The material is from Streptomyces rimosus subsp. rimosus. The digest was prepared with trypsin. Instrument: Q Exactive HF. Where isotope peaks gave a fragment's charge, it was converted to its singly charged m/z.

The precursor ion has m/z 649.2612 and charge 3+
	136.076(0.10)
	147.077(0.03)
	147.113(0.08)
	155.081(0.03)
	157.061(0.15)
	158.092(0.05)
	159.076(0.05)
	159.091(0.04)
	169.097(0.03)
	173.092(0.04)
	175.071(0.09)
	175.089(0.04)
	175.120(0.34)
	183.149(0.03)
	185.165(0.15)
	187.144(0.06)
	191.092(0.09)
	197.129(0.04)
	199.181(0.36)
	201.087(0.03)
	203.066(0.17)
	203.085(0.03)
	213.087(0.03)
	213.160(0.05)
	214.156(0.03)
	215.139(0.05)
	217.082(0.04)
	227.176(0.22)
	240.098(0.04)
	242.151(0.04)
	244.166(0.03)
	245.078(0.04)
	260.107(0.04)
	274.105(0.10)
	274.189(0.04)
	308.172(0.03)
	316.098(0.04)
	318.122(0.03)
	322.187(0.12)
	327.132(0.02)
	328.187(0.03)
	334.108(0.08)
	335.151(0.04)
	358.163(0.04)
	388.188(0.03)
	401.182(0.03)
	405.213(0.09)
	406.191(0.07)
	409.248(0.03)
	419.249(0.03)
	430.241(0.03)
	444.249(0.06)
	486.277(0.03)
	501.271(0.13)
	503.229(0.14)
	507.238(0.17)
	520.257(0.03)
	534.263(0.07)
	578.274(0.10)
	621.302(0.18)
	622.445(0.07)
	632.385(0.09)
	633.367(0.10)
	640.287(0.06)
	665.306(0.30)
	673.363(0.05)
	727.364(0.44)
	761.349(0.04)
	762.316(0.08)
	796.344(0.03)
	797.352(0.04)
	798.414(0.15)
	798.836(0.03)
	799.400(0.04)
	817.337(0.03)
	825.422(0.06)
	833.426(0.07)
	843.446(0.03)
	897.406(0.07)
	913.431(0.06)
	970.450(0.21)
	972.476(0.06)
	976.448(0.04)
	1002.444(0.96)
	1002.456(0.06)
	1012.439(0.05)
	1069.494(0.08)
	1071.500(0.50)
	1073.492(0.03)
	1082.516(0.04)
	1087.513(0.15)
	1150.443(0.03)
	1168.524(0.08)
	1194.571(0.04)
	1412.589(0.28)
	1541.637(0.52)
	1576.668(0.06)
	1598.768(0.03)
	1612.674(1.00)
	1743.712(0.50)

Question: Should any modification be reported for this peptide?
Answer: Yes: carbamidomethylation on C16.

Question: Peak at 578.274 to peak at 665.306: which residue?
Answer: The gap equals 87.032 and corresponds to serine (S), which has a residue mass of 87.032.

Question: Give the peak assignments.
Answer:
ion	m/z
y1+ +R	175.12
y2+ +C(cam)	335.15
y3+ +A	406.19
y4+ +T	507.24
y5+ +A	578.27
y6+ +S	665.31
y7+ +M	796.34
y8+ +T	897.41
y10+ +RD	1168.52
y12+ +DE	1412.59
y13+ +E	1541.64
y14+ +A	1612.67
y15+ +M	1743.71
b2+ +SD	203.07
b3+ +M	334.11
b10+	1150.44
y1-NH3+	158.09
y2-NH3+	318.12
y11-H2O++	640.29
y13-H2O++	762.32
b3-H2O+	316.10
a2+	175.07
int(DER)	401.18

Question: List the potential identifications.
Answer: SDMAEDERDTMSATAC(cam)R [very strong, 99%]

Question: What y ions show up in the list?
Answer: y1, y2, y3, y4, y5, y6, y7, y8, y10, y12, y13, y14 and y15.